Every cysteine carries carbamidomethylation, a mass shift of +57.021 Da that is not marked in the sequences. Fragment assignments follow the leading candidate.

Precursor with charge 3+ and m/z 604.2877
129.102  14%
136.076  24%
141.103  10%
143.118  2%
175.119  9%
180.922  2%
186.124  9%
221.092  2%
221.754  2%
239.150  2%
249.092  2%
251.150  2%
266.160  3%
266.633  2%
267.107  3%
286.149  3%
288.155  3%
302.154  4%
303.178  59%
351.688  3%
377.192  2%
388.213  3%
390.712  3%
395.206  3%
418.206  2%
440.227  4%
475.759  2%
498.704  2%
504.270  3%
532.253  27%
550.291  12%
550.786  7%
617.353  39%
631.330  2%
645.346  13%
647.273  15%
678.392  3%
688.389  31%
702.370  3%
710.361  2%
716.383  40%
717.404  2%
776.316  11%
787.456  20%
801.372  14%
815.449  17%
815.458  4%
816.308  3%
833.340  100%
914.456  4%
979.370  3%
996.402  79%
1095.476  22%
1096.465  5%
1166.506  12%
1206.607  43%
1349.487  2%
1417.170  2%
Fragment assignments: {"Imm-Y": 136.076, "y1": 175.119, "int YG": 221.092, "int HI": 251.150, "b2": 266.160, "b4(2+)": 266.633, "int EH": 267.107, "y2-NH3": 286.149, "y2": 303.178, "b3-H2O": 377.192, "b3": 395.206, "y3": 418.206, "y8(2+)": 498.704, "a4": 504.270, "b4": 532.253, "a5": 617.353, "b5": 645.346, "y5": 647.273, "a6": 688.389, "b6": 716.383, "y6": 776.316, "a7": 787.456, "b7": 815.449, "y7-NH3": 816.308, "y7": 833.340, "y8-NH3": 979.370, "y8": 996.402, "y9": 1095.476, "y10": 1166.506}
ID: HKEHIAVYGEDNDQR (confidence 0.99)
Elemental formula: C76H115N25O27; Error: +1.0 ppm; Share of listed intensity explained: 76%; From protein: Glutamine synthetase (BJF96_g1685, A0A2J8CCT8); Location: 280-294; Neutral mass: 1809.841 Da; Residues the ladder does not order: H1-K2, D11-N12

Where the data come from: The specimen is from Verticillium dahliae JR2. The protease used was trypsin. The instrument was Q Exactive HF. Fragment m/z values are singly charged equivalents where a charge could be assigned, and as recorded otherwise.